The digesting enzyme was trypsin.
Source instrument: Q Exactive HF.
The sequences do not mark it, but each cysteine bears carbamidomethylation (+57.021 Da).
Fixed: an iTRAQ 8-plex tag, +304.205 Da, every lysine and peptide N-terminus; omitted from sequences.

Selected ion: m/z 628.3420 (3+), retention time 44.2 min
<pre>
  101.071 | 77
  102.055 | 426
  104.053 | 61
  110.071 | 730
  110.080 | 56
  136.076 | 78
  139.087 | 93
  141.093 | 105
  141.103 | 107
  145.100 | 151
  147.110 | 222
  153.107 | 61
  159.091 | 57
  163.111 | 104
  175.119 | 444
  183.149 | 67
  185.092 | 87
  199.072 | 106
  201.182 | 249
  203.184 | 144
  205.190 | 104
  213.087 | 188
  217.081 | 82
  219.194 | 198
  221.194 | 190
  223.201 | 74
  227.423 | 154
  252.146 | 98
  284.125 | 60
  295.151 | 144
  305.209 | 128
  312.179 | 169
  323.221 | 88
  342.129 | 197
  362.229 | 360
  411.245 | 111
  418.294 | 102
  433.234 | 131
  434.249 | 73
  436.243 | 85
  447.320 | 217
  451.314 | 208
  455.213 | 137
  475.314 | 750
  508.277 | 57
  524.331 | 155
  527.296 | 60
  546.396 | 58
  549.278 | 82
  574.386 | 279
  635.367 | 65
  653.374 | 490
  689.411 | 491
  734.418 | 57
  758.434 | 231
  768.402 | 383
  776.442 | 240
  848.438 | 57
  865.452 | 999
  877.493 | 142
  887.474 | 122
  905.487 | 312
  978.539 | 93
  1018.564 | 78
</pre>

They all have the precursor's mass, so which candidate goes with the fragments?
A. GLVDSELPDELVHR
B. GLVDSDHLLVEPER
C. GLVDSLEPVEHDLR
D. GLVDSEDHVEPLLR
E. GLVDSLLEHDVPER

(A)

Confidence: 99%
Explained peaks: {"175.119": "y1+", "312.179": "y2+", "411.245": "y3+", "524.331": "y4+", "653.374": "y5+", "768.402": "y6+", "865.452": "y7+", "433.234": "y7++", "978.539": "y8+", "362.229": "b1+", "475.314": "b2+", "574.386": "b3+", "689.411": "b4+", "776.442": "b5+", "905.487": "b6+", "1018.564": "b7+", "295.151": "y2-NH3+", "635.367": "y5-H2O+", "848.438": "y7-NH3+", "758.434": "b5-H2O+", "887.474": "b6-H2O+", "447.320": "a2+", "546.396": "a3+", "877.493": "a6+", "185.092": "internal-PD-CO", "199.072": "internal-SE-H2O", "213.087": "internal-PD", "217.081": "internal-SE", "342.129": "internal-PDE", "455.213": "internal-ELPD", "102.055": "immonium E", "110.071": "immonium H"}